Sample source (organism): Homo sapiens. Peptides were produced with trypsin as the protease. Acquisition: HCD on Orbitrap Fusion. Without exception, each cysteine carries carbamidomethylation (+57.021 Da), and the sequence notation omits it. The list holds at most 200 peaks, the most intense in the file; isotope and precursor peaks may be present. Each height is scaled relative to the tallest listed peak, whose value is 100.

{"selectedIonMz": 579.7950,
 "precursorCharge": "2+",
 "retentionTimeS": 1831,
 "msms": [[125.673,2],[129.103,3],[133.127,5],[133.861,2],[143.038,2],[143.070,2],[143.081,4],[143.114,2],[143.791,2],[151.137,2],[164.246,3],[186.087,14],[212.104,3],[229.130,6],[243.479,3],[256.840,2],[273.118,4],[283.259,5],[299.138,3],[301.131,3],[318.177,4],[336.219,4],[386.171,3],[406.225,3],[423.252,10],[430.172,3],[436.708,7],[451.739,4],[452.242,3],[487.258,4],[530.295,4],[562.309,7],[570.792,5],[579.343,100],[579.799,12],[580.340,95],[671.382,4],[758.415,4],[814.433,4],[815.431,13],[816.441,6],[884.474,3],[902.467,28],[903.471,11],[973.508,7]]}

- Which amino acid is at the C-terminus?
  K (lysine).

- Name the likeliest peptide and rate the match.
  #1 GGAASGSDSADK[Label:2H(4)]K[Label:2H(4)] [99%]

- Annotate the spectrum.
  133.127 -> y1-H2O | 143.081 -> int. AA | 151.137 -> y1 | 186.087 -> b3 | 283.259 -> y2 | 406.225 -> int. SADK[Label:2H(4)] | 451.739 -> y9²⁺ | 452.242 -> y9²⁺ iso1 | 487.258 -> y10²⁺ | 570.792 -> prec-H2O²⁺ | 579.799 -> prec²⁺ | 671.382 -> y6 | 758.415 -> y7 | 815.431 -> y8 | 816.441 -> y8 iso1 | 902.467 -> y9 | 903.471 -> y9 iso1 | 973.508 -> y10

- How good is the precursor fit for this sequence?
  The theoretical m/z is 579.7955, which gives an error of -0.8 ppm.

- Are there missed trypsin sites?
  Count: 0.